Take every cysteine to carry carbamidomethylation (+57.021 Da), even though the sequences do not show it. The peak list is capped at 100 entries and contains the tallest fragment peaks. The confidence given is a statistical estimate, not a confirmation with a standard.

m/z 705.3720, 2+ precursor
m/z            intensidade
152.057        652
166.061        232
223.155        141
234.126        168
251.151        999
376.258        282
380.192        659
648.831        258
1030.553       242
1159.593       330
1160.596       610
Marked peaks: 376.258 -> y3 +TKK, 1030.553 -> y10, 1159.593 -> y11 +E, 648.831 -> y12(2+) +H, 251.151 -> b2 +LH, 380.192 -> b3 +E, 223.155 -> a2
Matches: {"LHELSDNPGATKK": "90%"}
PTMs: none
Mass error: -1.1 ppm
Bonds covered: 4 of 12
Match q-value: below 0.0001
Source protein: Large ribosomal subunit protein uL15 (rplO, Q5LW38)
Position in protein: 3-15
Species: Ruegeria pomeroyi
Neutral mass: 1408.729 Da
Residues the ladder does not order: L4-A10, T11-K13

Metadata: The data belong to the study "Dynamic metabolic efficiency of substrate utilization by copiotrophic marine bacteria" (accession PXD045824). Species in the dataset: Alteromonas macleodii and Ruegeria pomeroyi DSS-3. Recorded for this sample: strain: DSS-3; material: cells; medium: acetate. Proteins were digested with trypsin. The data come from Orbitrap Fusion.